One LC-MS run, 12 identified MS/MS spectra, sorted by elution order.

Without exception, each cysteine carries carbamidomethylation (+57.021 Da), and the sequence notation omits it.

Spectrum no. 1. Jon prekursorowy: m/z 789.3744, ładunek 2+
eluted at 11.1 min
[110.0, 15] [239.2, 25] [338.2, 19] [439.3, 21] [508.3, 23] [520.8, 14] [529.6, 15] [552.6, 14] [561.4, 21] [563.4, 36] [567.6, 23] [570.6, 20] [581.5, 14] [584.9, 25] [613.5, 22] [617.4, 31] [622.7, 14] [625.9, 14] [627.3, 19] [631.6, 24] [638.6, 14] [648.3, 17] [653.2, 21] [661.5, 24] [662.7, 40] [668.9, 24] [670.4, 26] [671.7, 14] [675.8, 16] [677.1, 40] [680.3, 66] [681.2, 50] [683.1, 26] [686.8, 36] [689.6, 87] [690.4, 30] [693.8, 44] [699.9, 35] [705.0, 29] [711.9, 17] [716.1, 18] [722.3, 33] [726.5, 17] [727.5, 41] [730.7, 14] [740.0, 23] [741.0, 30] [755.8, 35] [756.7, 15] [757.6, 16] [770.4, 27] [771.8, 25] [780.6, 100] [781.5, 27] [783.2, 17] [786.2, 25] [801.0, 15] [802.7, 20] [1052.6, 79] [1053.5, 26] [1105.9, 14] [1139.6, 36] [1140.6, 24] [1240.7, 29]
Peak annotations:
627.3 y5
726.5 y6
1052.6 y9
1139.6 y10
570.6 y10++
1240.7 y11
689.6 y12++
740.0 y13++
338.2 b3
439.3 b4
508.3 b5-H2O
780.6 prec-H2O++
110.0 imm(H)
1053.5 y9 isotope
1140.6 y10 isotope
Top candidate: VTHTSPNDVHNNSR (almost certain, 99%)
PTMs: none | Theoretical neutral mass: 1576.7342 Da | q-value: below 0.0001

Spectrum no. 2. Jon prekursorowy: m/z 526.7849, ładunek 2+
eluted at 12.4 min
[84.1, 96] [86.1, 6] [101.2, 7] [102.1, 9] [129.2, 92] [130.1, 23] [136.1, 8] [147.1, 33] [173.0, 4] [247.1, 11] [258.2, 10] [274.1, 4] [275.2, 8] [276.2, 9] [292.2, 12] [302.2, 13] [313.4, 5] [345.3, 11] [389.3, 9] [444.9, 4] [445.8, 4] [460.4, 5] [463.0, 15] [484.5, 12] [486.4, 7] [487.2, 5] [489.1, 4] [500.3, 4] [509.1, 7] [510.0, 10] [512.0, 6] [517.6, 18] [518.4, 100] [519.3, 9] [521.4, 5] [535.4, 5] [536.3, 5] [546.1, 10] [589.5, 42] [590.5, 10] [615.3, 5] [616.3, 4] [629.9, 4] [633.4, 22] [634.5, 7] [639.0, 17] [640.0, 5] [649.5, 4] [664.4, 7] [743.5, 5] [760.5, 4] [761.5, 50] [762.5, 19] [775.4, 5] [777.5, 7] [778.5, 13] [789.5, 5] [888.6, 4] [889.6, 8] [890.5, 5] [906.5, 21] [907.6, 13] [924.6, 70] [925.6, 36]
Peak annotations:
147.1 y1
276.2 y2
389.3 y3
518.4 y4
633.4 y5
761.5 y6
924.6 y7
463.0 y7++
292.2 b2
535.4 b4
664.4 b5
777.5 b6
906.5 b7
129.2 y1-H2O
258.2 y2-H2O
500.3 y4-H2O
615.3 y5-H2O
743.5 y6-H2O
275.2 b2-NH3
760.5 b6-NH3
888.6 b7-H2O
889.6 b7-NH3
101.2 a1
86.1 imm(L/I)
136.1 imm(Y)
519.3 y4 isotope
634.5 y5 isotope
762.5 y6 isotope
890.5 b7-NH3 isotope
907.6 b7 isotope
925.6 y7 isotope
Top candidate: KYKDELEK (almost certain, 99%)
PTMs: none | Theoretical neutral mass: 1051.5550 Da | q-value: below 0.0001

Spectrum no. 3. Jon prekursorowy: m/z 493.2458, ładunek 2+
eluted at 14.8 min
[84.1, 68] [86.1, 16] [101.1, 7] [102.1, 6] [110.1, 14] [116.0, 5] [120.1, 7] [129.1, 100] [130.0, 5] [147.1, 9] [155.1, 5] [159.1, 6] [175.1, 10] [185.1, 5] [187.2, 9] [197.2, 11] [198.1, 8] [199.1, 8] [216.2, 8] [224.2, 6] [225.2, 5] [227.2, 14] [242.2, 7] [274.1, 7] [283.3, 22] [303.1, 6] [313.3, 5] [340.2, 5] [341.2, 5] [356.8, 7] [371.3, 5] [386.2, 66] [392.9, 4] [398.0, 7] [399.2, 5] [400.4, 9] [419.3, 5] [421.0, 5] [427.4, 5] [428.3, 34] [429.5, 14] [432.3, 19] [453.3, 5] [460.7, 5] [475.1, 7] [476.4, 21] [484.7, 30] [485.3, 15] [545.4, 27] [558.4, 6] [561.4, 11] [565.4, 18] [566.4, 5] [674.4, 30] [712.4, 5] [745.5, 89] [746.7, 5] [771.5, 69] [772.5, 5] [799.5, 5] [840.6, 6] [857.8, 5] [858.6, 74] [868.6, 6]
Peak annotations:
175.1 y1
371.3 y3
428.3 y4
565.4 y5
283.3 y5++
799.5 y7
400.4 y7++
187.2 b2
558.4 b5
159.1 a2
484.7 prec-H2O++
110.1 imm(H)
120.1 imm(F)
429.5 y4 isotope
566.4 y5 isotope
Top candidate: GESFHGPVR (highly likely, 90%)
PTMs: none | Theoretical neutral mass: 984.4777 Da | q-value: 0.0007

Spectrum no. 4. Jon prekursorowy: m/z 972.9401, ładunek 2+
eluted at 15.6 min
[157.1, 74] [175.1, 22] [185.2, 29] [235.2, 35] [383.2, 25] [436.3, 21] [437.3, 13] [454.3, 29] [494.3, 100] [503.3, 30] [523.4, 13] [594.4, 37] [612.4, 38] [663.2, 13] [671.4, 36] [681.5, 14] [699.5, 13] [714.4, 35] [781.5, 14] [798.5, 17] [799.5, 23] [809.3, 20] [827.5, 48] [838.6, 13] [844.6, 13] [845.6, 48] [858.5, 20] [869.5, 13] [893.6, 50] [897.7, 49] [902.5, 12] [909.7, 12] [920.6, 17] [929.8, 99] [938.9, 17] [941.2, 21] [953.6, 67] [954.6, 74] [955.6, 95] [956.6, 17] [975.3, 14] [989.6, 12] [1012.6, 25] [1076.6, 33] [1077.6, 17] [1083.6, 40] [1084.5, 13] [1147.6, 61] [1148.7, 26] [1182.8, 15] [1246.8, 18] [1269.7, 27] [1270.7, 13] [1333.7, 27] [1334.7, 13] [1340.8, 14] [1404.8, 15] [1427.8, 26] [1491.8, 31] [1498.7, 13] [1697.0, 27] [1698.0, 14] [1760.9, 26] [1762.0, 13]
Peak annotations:
175.1 y1
437.3 y3
671.4 y5
845.6 y7
902.5 y8
989.6 y9
1076.6 y10
1147.6 y11
1246.8 y12
1333.7 y13
1404.8 y14
1491.8 y15
1760.9 y18
929.8 y19++
185.2 b2
383.2 b4
454.3 b5
612.4 b7
699.5 b8
798.5 b9
869.5 b10
920.6 y19-H2O++
436.3 b5-H2O
523.4 b6-H2O
594.4 b7-H2O
681.5 b8-H2O
157.1 a2
1077.6 y10 isotope
1148.7 y11 isotope
1334.7 y13 isotope
1762.0 y18 isotope
Top candidate: SPPTASASVASSGSSPHM(ox)DR (almost certain, 99%)
PTMs: oxidation on M18 | Theoretical neutral mass: 1943.8643 Da | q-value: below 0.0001

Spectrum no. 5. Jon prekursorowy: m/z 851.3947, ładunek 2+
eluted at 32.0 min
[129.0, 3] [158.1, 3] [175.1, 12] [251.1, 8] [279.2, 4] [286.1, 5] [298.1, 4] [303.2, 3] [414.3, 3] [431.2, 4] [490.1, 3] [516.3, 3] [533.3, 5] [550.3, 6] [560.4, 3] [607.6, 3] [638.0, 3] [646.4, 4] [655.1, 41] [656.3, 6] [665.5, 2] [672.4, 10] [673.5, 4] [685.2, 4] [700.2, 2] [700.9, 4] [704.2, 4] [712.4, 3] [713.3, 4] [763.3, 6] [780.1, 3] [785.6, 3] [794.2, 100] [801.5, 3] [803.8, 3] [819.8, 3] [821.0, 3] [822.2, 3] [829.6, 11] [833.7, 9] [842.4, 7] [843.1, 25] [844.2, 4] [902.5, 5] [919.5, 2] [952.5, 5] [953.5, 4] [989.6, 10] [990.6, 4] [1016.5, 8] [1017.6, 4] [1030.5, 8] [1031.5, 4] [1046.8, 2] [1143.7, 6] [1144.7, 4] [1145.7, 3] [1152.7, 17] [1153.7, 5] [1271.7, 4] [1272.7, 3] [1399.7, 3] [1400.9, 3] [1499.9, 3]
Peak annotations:
175.1 y1
303.2 y2
431.2 y3
672.4 y5
801.5 y6
902.5 y7
989.6 y8
1152.7 y9
655.1 y10++
794.2 y12++
279.2 b2
550.3 b4
713.3 b5
1030.5 b8
1271.7 b10
1399.7 b11
158.1 y1-NH3
414.3 y3-NH3
533.3 b4-NH3
251.1 a2
673.5 y5 isotope
990.6 y8 isotope
1031.5 b8 isotope
1153.7 y9 isotope
1272.7 b10 isotope
1400.9 b11 isotope
Top candidate: DYDRYSTELQQQR (almost certain, 99%)
PTMs: none | Theoretical neutral mass: 1700.7754 Da | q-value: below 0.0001

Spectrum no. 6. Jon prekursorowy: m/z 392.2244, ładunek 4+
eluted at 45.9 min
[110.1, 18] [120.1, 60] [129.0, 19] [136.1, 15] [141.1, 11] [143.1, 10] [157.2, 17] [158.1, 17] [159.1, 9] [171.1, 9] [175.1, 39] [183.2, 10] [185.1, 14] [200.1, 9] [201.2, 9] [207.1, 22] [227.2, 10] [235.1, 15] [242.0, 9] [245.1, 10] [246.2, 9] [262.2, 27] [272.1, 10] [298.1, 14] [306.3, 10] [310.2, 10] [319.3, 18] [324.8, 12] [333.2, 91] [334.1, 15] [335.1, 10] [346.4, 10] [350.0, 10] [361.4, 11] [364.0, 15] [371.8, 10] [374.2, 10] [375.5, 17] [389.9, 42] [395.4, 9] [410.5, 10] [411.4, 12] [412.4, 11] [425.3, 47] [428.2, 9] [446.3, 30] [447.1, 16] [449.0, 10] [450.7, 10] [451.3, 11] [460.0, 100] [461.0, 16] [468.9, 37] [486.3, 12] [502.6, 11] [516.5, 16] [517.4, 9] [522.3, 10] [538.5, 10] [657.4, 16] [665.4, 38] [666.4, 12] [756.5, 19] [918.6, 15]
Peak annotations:
175.1 y1
262.2 y2
333.2 y3
446.3 y4
451.3 y9++
665.4 b5
389.9 b6++
425.3 b7++
468.9 b8++
157.2 y1-H2O
460.0 b8-H2O++
516.5 b9-H2O++
110.1 imm(H)
666.4 b5 isotope
Top candidate: ELREHLASLALASR (almost certain, 99%)
PTMs: none | Theoretical neutral mass: 1564.8685 Da | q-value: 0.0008

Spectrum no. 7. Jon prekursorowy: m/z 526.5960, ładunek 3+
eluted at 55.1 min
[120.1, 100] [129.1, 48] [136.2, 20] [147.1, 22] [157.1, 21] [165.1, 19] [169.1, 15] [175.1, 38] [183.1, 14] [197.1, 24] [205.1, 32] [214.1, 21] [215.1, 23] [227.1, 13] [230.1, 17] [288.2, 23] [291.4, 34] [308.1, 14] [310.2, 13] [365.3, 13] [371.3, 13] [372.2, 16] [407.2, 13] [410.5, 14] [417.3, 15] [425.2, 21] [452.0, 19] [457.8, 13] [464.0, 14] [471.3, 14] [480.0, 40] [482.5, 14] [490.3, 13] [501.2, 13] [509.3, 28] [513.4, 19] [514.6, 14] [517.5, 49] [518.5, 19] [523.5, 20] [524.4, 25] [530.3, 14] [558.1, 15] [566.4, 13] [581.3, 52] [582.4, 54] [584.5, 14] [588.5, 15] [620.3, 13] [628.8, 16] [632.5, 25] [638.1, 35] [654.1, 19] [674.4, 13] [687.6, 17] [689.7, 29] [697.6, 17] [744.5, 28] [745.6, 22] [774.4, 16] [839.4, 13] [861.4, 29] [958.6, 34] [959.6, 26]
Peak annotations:
175.1 y1
288.2 y2
425.2 y3
524.4 y4
774.4 y6
861.4 y7
958.6 y8
480.0 y8++
523.5 y9++
638.1 y12++
687.6 y13++
205.1 b2
620.3 b7
157.1 y1-H2O
120.1 imm(F)
136.2 imm(Y)
959.6 y8 isotope
Top candidate: FGVGGDSPSSYVHLR (almost certain, 99%)
PTMs: none | Theoretical neutral mass: 1576.7634 Da | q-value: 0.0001

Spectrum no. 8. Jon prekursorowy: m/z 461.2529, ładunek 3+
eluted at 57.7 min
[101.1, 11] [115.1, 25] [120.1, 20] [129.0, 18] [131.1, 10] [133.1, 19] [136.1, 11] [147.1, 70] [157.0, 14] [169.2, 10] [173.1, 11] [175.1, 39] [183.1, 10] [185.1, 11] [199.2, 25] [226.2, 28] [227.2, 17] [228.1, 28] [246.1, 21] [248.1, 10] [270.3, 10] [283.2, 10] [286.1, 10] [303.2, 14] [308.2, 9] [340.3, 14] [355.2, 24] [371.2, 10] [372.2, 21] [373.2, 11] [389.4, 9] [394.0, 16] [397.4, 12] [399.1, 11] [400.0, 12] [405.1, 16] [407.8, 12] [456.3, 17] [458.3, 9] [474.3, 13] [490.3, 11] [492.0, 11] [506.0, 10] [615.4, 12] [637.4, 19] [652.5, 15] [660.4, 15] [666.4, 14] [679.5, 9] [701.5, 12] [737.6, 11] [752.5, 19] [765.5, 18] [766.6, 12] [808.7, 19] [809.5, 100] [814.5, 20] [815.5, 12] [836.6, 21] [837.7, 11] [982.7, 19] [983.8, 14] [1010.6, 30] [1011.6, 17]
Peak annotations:
147.1 y2
372.2 y4
175.1 b2
246.1 b3
701.5 b7
814.5 b8
407.8 b8++
456.3 b9++
1010.6 b10
506.0 b10++
355.2 y4-NH3
228.1 b3-H2O
815.5 b8 isotope
1011.6 b10 isotope
Top candidate: SSALADRLPVPQGA (almost certain, 99%)
PTMs: none | Theoretical neutral mass: 1380.7361 Da | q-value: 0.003

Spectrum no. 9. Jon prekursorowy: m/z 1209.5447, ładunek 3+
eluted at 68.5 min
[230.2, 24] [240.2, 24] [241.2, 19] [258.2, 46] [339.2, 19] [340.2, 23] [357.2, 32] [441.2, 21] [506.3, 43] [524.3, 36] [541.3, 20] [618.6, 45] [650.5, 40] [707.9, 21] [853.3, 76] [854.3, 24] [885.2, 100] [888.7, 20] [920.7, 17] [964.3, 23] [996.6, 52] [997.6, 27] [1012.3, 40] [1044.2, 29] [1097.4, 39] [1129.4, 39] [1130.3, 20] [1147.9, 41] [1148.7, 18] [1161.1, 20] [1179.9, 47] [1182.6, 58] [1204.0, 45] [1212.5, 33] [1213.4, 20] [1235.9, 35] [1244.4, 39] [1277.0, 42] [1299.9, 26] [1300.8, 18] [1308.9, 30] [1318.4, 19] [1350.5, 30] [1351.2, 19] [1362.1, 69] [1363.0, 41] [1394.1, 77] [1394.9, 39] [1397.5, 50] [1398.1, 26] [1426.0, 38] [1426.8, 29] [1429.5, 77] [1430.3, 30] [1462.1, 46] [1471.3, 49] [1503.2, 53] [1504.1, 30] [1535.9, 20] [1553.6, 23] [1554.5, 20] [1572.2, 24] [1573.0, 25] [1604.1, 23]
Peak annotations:
996.6 y9
650.5 y11++
707.9 y12++
920.7 y16++
964.3 y17++
1044.2 y18++
1129.4 y20++
1179.9 y21++
1244.4 y22++
1308.9 y23++
1426.0 y25++
258.2 b2
357.2 b3
240.2 b2-H2O
339.2 b3-H2O
340.2 b3-NH3
441.2 b4-NH3
541.3 b5-H2O
230.2 a2
885.2 y15++ or b16-H2O++
1299.9 y11 or y23-H2O++
997.6 y9 isotope
Top candidate: QEVTTFASM(ox)EETGLCSAPQEDM(ox)RPPSAPFQPR (highly likely, 90%)
PTMs: oxidation on M9 and oxidation on M22 | Theoretical neutral mass: 3625.6123 Da | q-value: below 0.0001

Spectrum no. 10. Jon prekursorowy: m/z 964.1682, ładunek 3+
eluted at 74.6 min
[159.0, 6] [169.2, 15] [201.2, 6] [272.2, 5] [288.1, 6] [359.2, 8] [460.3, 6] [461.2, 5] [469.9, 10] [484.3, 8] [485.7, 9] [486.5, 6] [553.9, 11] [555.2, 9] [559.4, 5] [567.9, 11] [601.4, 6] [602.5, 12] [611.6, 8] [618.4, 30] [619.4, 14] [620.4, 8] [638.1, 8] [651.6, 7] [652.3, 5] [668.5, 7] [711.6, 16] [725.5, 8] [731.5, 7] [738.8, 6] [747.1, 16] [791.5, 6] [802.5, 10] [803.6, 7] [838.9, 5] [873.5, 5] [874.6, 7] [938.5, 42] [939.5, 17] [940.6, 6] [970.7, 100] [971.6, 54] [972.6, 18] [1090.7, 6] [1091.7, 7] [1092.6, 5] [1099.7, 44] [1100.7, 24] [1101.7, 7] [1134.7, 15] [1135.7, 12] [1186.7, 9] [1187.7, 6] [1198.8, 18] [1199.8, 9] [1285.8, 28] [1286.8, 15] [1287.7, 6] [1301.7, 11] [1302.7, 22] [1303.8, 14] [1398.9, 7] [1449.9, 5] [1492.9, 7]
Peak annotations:
618.4 y5
731.5 y6
802.5 y7
873.5 y8
970.7 y9
1099.7 y10
1198.8 y11
1285.8 y12
1398.9 y13
791.5 b8
938.5 b9
469.9 b9++
1134.7 b11
567.9 b11++
611.6 b12++
711.6 b14++
1492.9 b15
747.1 b15++
601.4 y5-NH3
602.5 b6-H2O or b12-H2O++
619.4 y5 isotope
939.5 b9 isotope
971.6 y9 isotope
1100.7 y10 isotope
1135.7 b11 isotope
1199.8 y11 isotope
1286.8 y12 isotope
Top candidate: LVAHAQNGM(ox)PVSAEAISVEPAALPQFAR (almost certain, 99%)
PTMs: oxidation on M9 | Theoretical neutral mass: 2889.4807 Da | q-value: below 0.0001

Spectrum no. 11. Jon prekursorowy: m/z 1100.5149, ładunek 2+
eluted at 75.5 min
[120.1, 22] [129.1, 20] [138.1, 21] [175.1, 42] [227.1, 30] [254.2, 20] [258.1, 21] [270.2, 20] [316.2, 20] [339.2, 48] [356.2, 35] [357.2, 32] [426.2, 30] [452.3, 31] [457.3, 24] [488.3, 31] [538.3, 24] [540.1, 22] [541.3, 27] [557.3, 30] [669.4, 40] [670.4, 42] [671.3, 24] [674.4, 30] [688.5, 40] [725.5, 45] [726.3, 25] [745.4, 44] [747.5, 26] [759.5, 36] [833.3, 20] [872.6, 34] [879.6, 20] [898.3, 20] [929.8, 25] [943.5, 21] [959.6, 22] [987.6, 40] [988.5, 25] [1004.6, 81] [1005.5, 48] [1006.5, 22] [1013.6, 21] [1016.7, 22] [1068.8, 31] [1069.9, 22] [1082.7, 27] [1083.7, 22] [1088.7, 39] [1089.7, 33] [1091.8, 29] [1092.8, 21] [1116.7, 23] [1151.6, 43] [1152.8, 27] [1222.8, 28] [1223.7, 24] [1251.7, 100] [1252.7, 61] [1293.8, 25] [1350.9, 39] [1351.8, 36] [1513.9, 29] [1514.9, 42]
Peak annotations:
175.1 y1
488.3 y4
688.5 y6
759.5 y7
872.6 y8
987.6 y9
1088.7 y10
1251.7 y11
1350.9 y12
1513.9 y13
258.1 b3
426.2 b5-H2O
541.3 b6-NH3
669.4 b7-H2O
670.4 b7-NH3
833.3 b8-NH3
1091.8 prec-H2O++
671.3 b7-NH3 isotope
988.5 y9 isotope
1089.7 y10 isotope
1252.7 y11 isotope
1351.8 y12 isotope
Top candidate: EGAADNEYVYTDLASLQANR (almost certain, 99%)
PTMs: none | Theoretical neutral mass: 2199.0080 Da | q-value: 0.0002

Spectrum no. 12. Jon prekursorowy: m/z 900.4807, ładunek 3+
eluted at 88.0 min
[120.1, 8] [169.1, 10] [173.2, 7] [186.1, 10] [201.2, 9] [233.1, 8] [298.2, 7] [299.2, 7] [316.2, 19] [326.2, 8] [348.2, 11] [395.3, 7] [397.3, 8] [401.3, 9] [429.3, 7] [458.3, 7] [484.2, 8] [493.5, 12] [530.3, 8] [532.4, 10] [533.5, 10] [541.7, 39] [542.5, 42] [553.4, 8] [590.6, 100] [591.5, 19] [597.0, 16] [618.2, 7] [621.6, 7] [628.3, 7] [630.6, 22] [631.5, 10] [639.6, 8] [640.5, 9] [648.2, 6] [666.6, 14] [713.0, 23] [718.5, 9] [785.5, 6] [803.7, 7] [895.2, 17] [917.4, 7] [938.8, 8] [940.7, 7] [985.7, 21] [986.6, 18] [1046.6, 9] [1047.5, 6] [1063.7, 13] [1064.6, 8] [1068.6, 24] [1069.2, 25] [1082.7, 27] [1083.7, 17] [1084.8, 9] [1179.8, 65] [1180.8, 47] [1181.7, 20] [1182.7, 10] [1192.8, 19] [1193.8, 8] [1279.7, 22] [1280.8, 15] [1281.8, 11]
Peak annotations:
718.5 y7
985.7 y10
493.5 y10++
1082.7 y11
541.7 y11++
1179.8 y12
590.6 y12++
1192.8 y24++
201.2 b2
316.2 b3
429.3 b4
530.3 b5
1063.7 b10
532.4 b10++
639.6 b12++
940.7 y19-H2O++
298.2 b3-H2O
299.2 b3-NH3
785.5 b8-NH3
1046.6 b10-NH3
1068.6 b22-H2O++
173.2 a2
401.3 a4
120.1 imm(F)
1047.5 b10-NH3 isotope
1064.6 b10 isotope
1083.7 y11 isotope
1180.8 y12 isotope
Top candidate: LSDLTGNTNFLTAATPPPAVATLSAQK (highly likely, 90%)
PTMs: none | Theoretical neutral mass: 2698.4178 Da | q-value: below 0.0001

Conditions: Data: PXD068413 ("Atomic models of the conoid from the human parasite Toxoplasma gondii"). The analysed material came from Toxoplasma gondii. Protease for the digest: trypsin. Mass spectrometer used: Orbitrap Eclipse. Low-resolution MS/MS; allow 0.5 m/z on fragment masses.